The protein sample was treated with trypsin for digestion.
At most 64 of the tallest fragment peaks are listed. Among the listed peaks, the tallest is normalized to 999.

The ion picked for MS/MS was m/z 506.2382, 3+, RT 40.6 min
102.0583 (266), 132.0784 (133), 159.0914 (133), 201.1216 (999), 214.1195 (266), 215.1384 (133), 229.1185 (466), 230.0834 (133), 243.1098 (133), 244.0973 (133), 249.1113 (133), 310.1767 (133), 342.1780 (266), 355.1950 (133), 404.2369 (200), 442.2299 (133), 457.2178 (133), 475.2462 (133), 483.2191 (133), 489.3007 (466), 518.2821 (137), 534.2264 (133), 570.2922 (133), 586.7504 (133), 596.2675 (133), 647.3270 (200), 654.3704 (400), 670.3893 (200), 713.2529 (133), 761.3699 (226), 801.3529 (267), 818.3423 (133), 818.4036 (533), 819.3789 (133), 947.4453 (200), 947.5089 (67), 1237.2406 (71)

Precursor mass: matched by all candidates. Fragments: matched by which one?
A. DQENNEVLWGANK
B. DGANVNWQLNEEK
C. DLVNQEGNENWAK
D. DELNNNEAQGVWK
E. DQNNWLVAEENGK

DLVNQEGNENWAK, labeled C. Totals of matched b and y ions: 1 for A, 1 for B, 7 for C, 0 for D and 1 for E.

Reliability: confident
Fragment assignments: 404.2369 [y3 +WAK], 518.2821 [y4 +N], 647.3270 [y5 +E], 761.3699 [y6 +N], 818.4036 [y7 +G], 947.4453 [y8 +E], 229.1185 [b2 +DL], 442.2299 [b4 +VN], 570.2922 [b5 +Q], 801.3529 [y7-NH3], 586.7504 [y10-NH3 2+], 310.1767 [b3-H2O], 201.1216 [a2], 244.0973 [int NE], 159.0914 [imm W]